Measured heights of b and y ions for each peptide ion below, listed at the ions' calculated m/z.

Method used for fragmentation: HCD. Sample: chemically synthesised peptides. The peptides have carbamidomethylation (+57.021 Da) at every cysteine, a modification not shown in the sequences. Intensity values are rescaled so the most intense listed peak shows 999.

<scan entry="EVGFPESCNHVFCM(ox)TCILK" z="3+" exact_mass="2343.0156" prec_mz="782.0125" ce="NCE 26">
<data>
<p x="147.113" int="21" assignment="y1"/>
<p x="229.118" int="64" assignment="b2"/>
<p x="260.197" int="16" assignment="y2"/>
<p x="286.140" int="67" assignment="b3"/>
<p x="433.208" int="47" assignment="b4"/>
<p x="781.395" int="478" assignment="y6"/>
<p x="843.367" int="59" assignment="y13++"/>
<p x="907.888" int="40" assignment="y14++"/>
<p x="941.425" int="8" assignment="y7"/>
<p x="956.415" int="999" assignment="y15++"/>
<p x="1029.949" int="23" assignment="y16++"/>
<p x="1058.460" int="234" assignment="y17++"/>
<p x="1088.494" int="35" assignment="y8"/>
<p x="1187.562" int="6" assignment="y9"/>
</data>
</scan>

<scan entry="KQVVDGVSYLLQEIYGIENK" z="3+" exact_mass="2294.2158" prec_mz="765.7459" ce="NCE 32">
<data>
<p x="147.113" int="156" assignment="y1"/>
<p x="257.161" int="28" assignment="b2"/>
<p x="261.156" int="478" assignment="y2"/>
<p x="356.229" int="122" assignment="b3"/>
<p x="390.198" int="454" assignment="y3"/>
<p x="407.227" int="29" assignment="b8++"/>
<p x="418.729" int="39" assignment="y7++"/>
<p x="455.298" int="151" assignment="b4"/>
<p x="488.759" int="83" assignment="b9++"/>
<p x="503.282" int="126" assignment="y4"/>
<p x="545.301" int="204" assignment="b10++"/>
<p x="547.280" int="84" assignment="y9++"/>
<p x="560.304" int="887" assignment="y5"/>
<p x="570.325" int="212" assignment="b5"/>
<p x="601.843" int="115" assignment="b11++"/>
<p x="627.346" int="121" assignment="b6"/>
<p x="665.872" int="75" assignment="b12++"/>
<p x="723.367" int="999" assignment="y6"/>
<p x="726.414" int="328" assignment="b7"/>
<p x="730.393" int="294" assignment="b13++"/>
<p x="813.446" int="355" assignment="b8"/>
<p x="836.451" int="587" assignment="y7"/>
<p x="965.494" int="663" assignment="y8"/>
<p x="976.510" int="749" assignment="b9"/>
<p x="1089.594" int="831" assignment="b10"/>
<p x="1093.552" int="574" assignment="y9"/>
<p x="1202.678" int="269" assignment="b11"/>
<p x="1206.636" int="329" assignment="y10"/>
<p x="1319.721" int="81" assignment="y11"/>
<p x="1330.737" int="79" assignment="b12"/>
<p x="1459.779" int="74" assignment="b13"/>
</data>
</scan>

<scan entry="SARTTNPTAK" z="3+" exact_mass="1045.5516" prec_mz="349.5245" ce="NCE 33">
<data>
<p x="147.113" int="946" assignment="y1"/>
<p x="159.076" int="175" assignment="b2"/>
<p x="208.629" int="673" assignment="y4++"/>
<p x="218.150" int="813" assignment="y2"/>
<p x="315.178" int="339" assignment="b3"/>
<p x="319.198" int="726" assignment="y3"/>
<p x="416.250" int="999" assignment="y4"/>
<p x="517.273" int="776" assignment="b5"/>
<p x="631.316" int="564" assignment="b6"/>
</data>
</scan>

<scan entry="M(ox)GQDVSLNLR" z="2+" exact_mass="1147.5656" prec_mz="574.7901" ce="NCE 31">
<data>
<p x="175.119" int="100" assignment="y1"/>
<p x="205.064" int="187" assignment="b2"/>
<p x="288.203" int="82" assignment="y2"/>
<p x="333.123" int="236" assignment="b3"/>
<p x="351.219" int="4" assignment="y6++"/>
<p x="402.246" int="190" assignment="y3"/>
<p x="448.150" int="219" assignment="b4"/>
<p x="472.762" int="17" assignment="y8++"/>
<p x="515.330" int="200" assignment="y4"/>
<p x="547.218" int="55" assignment="b5"/>
<p x="602.362" int="999" assignment="y5"/>
<p x="634.250" int="9" assignment="b6"/>
<p x="701.430" int="352" assignment="y6"/>
<p x="747.334" int="5" assignment="b7"/>
<p x="816.457" int="621" assignment="y7"/>
<p x="944.516" int="143" assignment="y8"/>
<p x="974.461" int="4" assignment="b9"/>
<p x="1001.537" int="175" assignment="y9"/>
</data>
</scan>

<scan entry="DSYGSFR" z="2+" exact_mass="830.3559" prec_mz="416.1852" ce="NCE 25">
<data>
<p x="175.119" int="31" assignment="y1"/>
<p x="203.066" int="157" assignment="b2"/>
<p x="315.156" int="188" assignment="y5++"/>
<p x="322.187" int="29" assignment="y2"/>
<p x="358.672" int="18" assignment="y6++"/>
<p x="366.130" int="6" assignment="b3"/>
<p x="409.219" int="129" assignment="y3"/>
<p x="423.151" int="9" assignment="b4"/>
<p x="466.241" int="999" assignment="y4"/>
<p x="629.304" int="653" assignment="y5"/>
<p x="716.336" int="22" assignment="y6"/>
</data>
</scan>

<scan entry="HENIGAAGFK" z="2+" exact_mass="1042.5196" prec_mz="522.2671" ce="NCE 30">
<data>
<p x="147.113" int="840" assignment="y1"/>
<p x="267.109" int="729" assignment="b2"/>
<p x="294.181" int="245" assignment="y2"/>
<p x="347.169" int="149" assignment="b7++"/>
<p x="351.203" int="219" assignment="y3"/>
<p x="422.240" int="240" assignment="y4"/>
<p x="494.236" int="999" assignment="b4"/>
<p x="550.298" int="430" assignment="y6"/>
<p x="693.331" int="146" assignment="b7"/>
<p x="750.353" int="387" assignment="b8"/>
<p x="777.425" int="886" assignment="y8"/>
<p x="897.421" int="184" assignment="b9"/>
<p x="906.468" int="792" assignment="y9"/>
</data>
</scan>

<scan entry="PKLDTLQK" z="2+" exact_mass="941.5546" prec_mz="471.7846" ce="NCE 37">
<data>
<p x="147.113" int="456" assignment="y1"/>
<p x="226.155" int="627" assignment="b2"/>
<p x="275.171" int="477" assignment="y2"/>
<p x="339.239" int="261" assignment="b3"/>
<p x="388.255" int="217" assignment="y3"/>
<p x="423.258" int="157" assignment="y7++"/>
<p x="454.266" int="166" assignment="b4"/>
<p x="489.303" int="452" assignment="y4"/>
<p x="555.314" int="133" assignment="b5"/>
<p x="604.330" int="347" assignment="y5"/>
<p x="668.398" int="131" assignment="b6"/>
<p x="717.414" int="999" assignment="y6"/>
<p x="796.456" int="41" assignment="b7"/>
<p x="845.509" int="495" assignment="y7"/>
</data>
</scan>

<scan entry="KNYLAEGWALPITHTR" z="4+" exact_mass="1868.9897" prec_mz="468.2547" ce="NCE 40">
<data>
<p x="136.074" int="167" assignment="Imm-Y"/>
<p x="175.119" int="528" assignment="y1"/>
<p x="207.116" int="38" assignment="y3++"/>
<p x="243.145" int="94" assignment="b2"/>
<p x="257.640" int="49" assignment="y4++"/>
<p x="276.167" int="114" assignment="y2"/>
<p x="314.182" int="76" assignment="y5++"/>
<p x="362.709" int="840" assignment="y6++"/>
<p x="406.208" int="194" assignment="b3"/>
<p x="413.226" int="181" assignment="y3"/>
<p x="419.251" int="52" assignment="y7++"/>
<p x="514.273" int="894" assignment="y4"/>
<p x="519.293" int="190" assignment="b4"/>
<p x="532.284" int="16" assignment="b14+++"/>
<p x="543.291" int="171" assignment="y14+++"/>
<p x="590.330" int="192" assignment="b5"/>
<p x="627.357" int="388" assignment="y5"/>
<p x="719.372" int="18" assignment="b6"/>
<p x="724.410" int="999" assignment="y6"/>
<p x="776.394" int="48" assignment="b7"/>
<p x="837.494" int="84" assignment="y7"/>
<p x="908.531" int="93" assignment="y8"/>
</data>
</scan>

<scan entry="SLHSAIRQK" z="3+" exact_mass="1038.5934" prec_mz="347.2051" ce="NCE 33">
<data>
<p x="147.113" int="225" assignment="y1"/>
<p x="201.123" int="84" assignment="b2"/>
<p x="216.140" int="13" assignment="y3++"/>
<p x="272.682" int="39" assignment="y4++"/>
<p x="275.171" int="41" assignment="y2"/>
<p x="308.200" int="55" assignment="y5++"/>
<p x="338.182" int="157" assignment="b3"/>
<p x="351.716" int="137" assignment="y6++"/>
<p x="420.246" int="286" assignment="y7++"/>
<p x="425.214" int="21" assignment="b4"/>
<p x="431.272" int="173" assignment="y3"/>
<p x="544.357" int="270" assignment="y4"/>
<p x="615.394" int="416" assignment="y5"/>
<p x="702.426" int="999" assignment="y6"/>
</data>
</scan>

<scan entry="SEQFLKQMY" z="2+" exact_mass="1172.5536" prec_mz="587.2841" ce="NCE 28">
<data>
<p x="182.081" int="999" assignment="y1"/>
<p x="217.082" int="626" assignment="b2"/>
<p x="313.122" int="288" assignment="y2"/>
<p x="345.140" int="484" assignment="b3"/>
<p x="367.198" int="11" assignment="b6++"/>
<p x="431.227" int="182" assignment="b7++"/>
<p x="441.180" int="108" assignment="y3"/>
<p x="479.247" int="115" assignment="y7++"/>
<p x="492.209" int="306" assignment="b4"/>
<p x="543.768" int="6" assignment="y8++"/>
<p x="569.275" int="561" assignment="y4"/>
<p x="605.293" int="281" assignment="b5"/>
<p x="682.359" int="330" assignment="y5"/>
<p x="733.388" int="112" assignment="b6"/>
<p x="829.428" int="393" assignment="y6"/>
<p x="861.446" int="609" assignment="b7"/>
<p x="957.486" int="195" assignment="y7"/>
<p x="992.487" int="338" assignment="b8"/>
</data>
</scan>